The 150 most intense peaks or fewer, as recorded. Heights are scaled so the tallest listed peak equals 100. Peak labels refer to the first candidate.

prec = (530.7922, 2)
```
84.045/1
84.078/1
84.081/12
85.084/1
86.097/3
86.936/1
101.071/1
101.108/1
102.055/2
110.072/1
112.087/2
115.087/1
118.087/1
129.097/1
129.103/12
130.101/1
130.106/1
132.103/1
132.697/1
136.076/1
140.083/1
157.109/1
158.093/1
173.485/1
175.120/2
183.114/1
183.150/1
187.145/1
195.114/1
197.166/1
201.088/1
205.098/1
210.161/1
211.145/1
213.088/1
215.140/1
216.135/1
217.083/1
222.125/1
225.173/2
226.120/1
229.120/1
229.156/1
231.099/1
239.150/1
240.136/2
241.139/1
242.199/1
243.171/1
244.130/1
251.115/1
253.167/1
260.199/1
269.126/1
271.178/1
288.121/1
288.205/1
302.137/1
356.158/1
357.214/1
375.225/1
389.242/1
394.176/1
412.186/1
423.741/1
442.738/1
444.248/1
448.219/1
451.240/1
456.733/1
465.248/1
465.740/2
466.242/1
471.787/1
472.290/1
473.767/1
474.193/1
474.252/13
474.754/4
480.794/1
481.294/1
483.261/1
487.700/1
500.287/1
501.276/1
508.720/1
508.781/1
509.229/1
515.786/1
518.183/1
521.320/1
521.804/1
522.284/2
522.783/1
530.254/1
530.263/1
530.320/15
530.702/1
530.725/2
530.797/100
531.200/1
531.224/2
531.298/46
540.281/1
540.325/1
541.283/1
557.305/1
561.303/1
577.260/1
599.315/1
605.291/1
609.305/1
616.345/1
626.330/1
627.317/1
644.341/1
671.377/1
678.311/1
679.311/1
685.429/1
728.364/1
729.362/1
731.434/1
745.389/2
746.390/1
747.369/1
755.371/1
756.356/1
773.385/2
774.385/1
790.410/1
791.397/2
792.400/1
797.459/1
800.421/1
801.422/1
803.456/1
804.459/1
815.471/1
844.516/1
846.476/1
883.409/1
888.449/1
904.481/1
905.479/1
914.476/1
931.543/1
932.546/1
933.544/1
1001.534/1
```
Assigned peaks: nothing assigned
Peptide call: none found
A peptide near this m/z would explain some peaks: KSLDKLKEV, 2+, precursor 530.33. Ions: y1 118.087, b2 216.135, y3 375.225, b4 444.248, b6 685.429, y6 731.434, y7 844.516, y8 931.543

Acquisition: The biological material was derived from Homo sapiens. Experimental condition: run type: fraction series; strain: SK-N-MC expressing HLA-A*02:01; material: cells; health: Ewing sarcoma; treatment: interferon gamma; dose: 100 IU/mL; time: 24 h; extract: HLA class I peptides (bb7.2 immunoprecipitation); fraction: 3. The spectra come from peptides that were not subjected to protease digestion. Acquisition details: instrument Orbitrap Fusion, fragmentation HCD.